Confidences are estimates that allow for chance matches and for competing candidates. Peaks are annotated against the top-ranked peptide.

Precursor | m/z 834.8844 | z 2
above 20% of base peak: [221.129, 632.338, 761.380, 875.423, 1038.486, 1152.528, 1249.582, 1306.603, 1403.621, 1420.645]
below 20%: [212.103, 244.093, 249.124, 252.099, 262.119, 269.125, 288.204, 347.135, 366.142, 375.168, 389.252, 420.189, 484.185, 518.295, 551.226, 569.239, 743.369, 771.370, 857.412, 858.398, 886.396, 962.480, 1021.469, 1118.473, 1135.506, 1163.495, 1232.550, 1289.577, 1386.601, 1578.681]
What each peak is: 288.204 -> y2 +IR, 389.252 -> y3 +T, 518.295 -> y4 +E, 632.338 -> y5 +N, 761.380 -> y6 +E, 875.423 -> y7 +N, 1038.486 -> y8 +Y, 1152.528 -> y9 +N, 1249.582 -> y10 +P, 1306.603 -> y11 +G, 1420.645 -> y12 +N, 249.124 -> b2 +TF, 420.189 -> b4 +NG, 743.369 -> y6-H2O, 857.412 -> y7-H2O, 858.398 -> y7-NH3, 1021.469 -> y8-NH3, 1135.506 -> y9-NH3, 1232.550 -> y10-NH3, 1289.577 -> y11-NH3, 1403.621 -> y12-NH3, 221.129 -> a2, 212.103 -> int(PN), 244.093 -> int(NE), 262.119 -> int(FN), 269.125 -> int(NGP), 375.168 -> int(PNY)
Suggested sequence: TFNGPNYNENETIR, 0.99
Modified residues: none
Theoretical neutral mass: 1667.7540 Da
Precursor mass error: +0.2 ppm
Backbone bonds with an ion: 11 of 13
Protein: Acetyl-CoA carboxylase (ACC1, Q00955)
Stretches of unproven order: T1-F2, I13-R14

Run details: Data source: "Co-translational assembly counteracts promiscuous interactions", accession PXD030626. The sample is from Saccharomyces cerevisiae. The sample: material: affinity pull-down eluate. The protease used was trypsin. Spectrometer: Orbitrap Fusion Lumos. Where isotope peaks gave a fragment's charge, it was converted to its singly charged m/z.